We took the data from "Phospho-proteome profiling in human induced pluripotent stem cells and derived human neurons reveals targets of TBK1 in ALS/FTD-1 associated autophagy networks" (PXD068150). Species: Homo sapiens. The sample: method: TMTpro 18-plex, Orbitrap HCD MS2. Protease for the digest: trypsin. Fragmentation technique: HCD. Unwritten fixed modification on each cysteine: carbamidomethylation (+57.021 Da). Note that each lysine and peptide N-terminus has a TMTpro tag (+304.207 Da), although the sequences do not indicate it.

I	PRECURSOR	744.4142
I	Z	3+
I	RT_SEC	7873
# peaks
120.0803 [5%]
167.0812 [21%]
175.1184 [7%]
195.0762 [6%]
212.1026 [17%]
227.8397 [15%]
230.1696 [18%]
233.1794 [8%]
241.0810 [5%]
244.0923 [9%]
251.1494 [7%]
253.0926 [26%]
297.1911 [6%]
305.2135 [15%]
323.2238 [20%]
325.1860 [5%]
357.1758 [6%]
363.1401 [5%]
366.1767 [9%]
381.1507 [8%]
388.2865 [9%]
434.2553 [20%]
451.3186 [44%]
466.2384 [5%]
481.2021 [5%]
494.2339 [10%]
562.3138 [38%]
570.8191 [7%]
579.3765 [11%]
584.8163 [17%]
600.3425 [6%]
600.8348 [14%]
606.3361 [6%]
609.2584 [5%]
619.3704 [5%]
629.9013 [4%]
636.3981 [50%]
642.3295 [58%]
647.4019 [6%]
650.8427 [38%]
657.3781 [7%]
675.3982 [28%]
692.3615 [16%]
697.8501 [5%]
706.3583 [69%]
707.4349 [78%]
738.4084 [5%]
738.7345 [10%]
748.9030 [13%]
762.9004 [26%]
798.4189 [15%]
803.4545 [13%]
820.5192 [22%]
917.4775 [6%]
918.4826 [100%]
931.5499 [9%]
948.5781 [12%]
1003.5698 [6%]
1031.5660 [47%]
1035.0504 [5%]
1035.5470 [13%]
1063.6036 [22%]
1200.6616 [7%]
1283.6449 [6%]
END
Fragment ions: y1 +K at 451.3186, y2 +Q at 579.3765, y3 +G at 636.3981, y4 +A at 707.4349, y5 +I at 820.5192, y6 +Q at 948.5781, y7 +D at 1063.6036, y8 +H at 1200.6616, y8²⁺ at 600.8348, y9²⁺ +L at 657.3781, b1 +E at 434.2553, b2 +Q at 562.3138, b3 +L at 675.3982, b4 +Q at 803.4545, b5 +D at 918.4826, b6 +L at 1031.5660, b7²⁺ +H at 584.8163, b8 +D at 1283.6449, b8²⁺ at 642.3295, b9²⁺ +Q at 706.3583, b10²⁺ +I at 762.9004, b11²⁺ +A at 798.4189, y3-NH3 at 619.3704, y6-NH3 at 931.5499, b9-NH3²⁺ at 697.8501, a3 at 647.4019, a6 at 1003.5698, p-H2O³⁺ at 738.4084, p-NH3³⁺ at 738.7345, internal-QD at 244.0923, internal-LH at 251.1494, internal-HD at 253.0926, internal-LQD at 357.1758, internal-DLH at 366.1767, internal-HDQ at 381.1507, internal-DLHD at 481.2021, internal-QDLH at 494.2339, cleaved tag at 305.2135
Top hit: EQLQDLHDQIAGQK
Confidence: 0.99
Also possible: nothing close
Mods: only the fixed ones
Formula: C84[13C]14H161N23[15N]4O31
Error: +0.2 ppm
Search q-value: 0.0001
Species: Homo sapiens
Observed mass: 2230.221 Da